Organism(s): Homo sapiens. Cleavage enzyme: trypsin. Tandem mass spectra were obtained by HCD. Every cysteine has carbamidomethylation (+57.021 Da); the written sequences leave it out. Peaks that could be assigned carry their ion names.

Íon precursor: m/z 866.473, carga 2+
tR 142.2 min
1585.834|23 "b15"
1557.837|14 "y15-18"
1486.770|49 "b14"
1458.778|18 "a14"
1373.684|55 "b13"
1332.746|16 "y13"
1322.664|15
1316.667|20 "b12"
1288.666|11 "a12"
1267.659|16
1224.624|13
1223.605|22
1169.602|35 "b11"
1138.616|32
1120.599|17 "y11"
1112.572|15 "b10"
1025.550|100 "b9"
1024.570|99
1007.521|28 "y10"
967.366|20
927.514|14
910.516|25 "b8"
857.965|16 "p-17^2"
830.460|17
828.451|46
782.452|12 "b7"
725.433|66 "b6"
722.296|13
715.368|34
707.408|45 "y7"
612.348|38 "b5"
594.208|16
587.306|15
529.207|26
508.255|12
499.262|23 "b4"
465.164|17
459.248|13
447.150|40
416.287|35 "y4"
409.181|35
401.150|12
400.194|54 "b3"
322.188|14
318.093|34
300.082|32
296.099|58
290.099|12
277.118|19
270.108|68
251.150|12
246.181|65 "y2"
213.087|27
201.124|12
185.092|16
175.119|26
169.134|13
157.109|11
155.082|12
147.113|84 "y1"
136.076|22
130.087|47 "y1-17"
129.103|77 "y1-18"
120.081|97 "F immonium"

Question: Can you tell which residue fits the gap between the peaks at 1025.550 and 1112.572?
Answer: Taking the difference yields 87.022, in agreement with serine (S), residue mass 87.032.

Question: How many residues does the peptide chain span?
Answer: The peptide is 16 residues long.

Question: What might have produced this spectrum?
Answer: RQDVLLGQDSGFGLVK 0.99